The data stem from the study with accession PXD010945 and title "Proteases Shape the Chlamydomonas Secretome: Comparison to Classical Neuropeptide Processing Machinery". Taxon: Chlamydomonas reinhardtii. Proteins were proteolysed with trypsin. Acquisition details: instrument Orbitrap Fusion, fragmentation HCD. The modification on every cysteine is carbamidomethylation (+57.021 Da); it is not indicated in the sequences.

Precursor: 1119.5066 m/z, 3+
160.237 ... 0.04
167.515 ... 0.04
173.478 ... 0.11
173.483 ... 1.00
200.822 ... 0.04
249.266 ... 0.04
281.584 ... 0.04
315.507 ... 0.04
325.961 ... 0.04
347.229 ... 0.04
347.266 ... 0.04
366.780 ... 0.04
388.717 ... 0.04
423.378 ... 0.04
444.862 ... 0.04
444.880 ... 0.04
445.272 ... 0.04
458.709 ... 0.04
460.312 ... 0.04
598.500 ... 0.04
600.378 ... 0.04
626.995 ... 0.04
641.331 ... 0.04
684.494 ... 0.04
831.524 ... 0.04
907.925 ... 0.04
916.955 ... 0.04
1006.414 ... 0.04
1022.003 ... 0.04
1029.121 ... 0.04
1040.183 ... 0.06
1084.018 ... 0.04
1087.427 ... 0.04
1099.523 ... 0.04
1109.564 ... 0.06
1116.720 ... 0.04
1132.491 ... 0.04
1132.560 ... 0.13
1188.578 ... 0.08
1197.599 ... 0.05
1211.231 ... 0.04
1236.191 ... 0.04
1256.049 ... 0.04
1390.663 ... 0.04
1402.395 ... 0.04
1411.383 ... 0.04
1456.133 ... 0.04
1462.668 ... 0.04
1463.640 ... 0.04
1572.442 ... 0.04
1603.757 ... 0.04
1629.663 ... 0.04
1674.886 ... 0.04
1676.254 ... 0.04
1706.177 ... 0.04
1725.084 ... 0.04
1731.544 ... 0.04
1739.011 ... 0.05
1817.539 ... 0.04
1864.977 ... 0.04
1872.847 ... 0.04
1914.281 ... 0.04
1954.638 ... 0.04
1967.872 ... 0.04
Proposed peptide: EAESCDCLQGFQVCHSLGGGTGSGMGTLLISK - 0.60
Neutral mass: 3355.498 Da
Annotated peaks: 347.229 (y3) | 460.312 (y4) | 916.955 (y19^2+) | 1022.003 (y21-NH3^2+) | 1132.560 (y23^2+) | 1390.663 (y27^2+)